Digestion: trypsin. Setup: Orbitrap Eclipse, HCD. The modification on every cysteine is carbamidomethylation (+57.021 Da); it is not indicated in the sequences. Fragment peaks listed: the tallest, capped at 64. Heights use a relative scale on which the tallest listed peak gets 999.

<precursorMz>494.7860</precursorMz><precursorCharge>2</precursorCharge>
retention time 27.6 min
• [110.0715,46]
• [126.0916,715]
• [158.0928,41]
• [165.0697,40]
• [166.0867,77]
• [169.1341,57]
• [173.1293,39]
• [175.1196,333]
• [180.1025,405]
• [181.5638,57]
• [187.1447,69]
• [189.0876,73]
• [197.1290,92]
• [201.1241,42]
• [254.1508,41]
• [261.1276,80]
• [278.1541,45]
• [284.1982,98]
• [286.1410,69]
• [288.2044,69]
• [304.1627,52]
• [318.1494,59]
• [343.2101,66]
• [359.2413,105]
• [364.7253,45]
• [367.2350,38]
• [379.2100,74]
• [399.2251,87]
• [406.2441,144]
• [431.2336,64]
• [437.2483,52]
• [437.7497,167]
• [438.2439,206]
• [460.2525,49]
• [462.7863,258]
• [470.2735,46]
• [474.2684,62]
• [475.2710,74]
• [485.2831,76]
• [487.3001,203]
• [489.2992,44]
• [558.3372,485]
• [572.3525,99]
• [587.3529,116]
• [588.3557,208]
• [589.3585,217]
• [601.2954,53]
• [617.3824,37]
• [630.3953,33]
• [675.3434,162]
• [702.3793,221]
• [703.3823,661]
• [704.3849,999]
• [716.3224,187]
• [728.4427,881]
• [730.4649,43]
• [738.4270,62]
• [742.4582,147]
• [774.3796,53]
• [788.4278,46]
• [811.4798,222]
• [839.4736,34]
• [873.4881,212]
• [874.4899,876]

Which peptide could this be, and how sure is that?
IM(ox)K(ac)AQALR (99%)

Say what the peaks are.
126.0916 is imm. K(ac)-NH3, 158.0928 is y1-NH3, 175.1196 is y1, 197.1290 is b2-CH4SO, 261.1276 is b2, 288.2044 is y2, 359.2413 is y3, 364.7253 is y6++, 367.2350 is b3-CH4SO, 406.2441 is y7-CH4SO++, 431.2336 is b3, 438.2439 is y7++, 462.7863 is parent-CH4SO++, 470.2735 is y4-NH3, 487.3001 is y4, 558.3372 is y5, 728.4427 is y6, 811.4798 is y7-CH4SO

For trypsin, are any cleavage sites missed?
No missed cleavages.